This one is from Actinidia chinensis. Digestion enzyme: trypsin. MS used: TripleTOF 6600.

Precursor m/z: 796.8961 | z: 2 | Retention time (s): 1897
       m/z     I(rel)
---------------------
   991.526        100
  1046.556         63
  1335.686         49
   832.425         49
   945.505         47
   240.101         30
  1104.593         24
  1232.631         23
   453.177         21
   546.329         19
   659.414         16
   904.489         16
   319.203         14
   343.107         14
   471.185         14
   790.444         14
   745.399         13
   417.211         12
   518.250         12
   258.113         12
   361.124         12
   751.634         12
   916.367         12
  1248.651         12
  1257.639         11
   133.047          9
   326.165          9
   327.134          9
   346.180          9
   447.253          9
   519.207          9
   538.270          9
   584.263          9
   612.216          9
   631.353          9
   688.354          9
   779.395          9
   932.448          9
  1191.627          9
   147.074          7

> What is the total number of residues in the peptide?
15 amino acid residues.

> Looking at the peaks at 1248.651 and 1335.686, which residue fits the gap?
The spacing comes out at 87.035. That corresponds to serine (S), residue mass 87.032.

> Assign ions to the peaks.
319.203 -> y3 +ATK; 447.253 -> y4 +Q; 546.329 -> y5 +V; 659.414 -> y6 +I; 790.444 -> y7 +M; 904.489 -> y8 +N; 991.526 -> y9 +S; 1104.593 -> y10 +I; 1191.627 -> y11 +S; 1248.651 -> y12 +G; 1335.686 -> y13 +S; 258.113 -> b2 +EQ; 240.101 -> b2-H2O; 327.134 -> b3-H2O; 471.185 -> b5-H2O; 584.263 -> b6-H2O; 916.367 -> b9-H2O

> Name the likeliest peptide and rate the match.
EQSGSISNMIVQATK
Est. probability: 90%

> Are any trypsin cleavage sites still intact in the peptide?
It has none.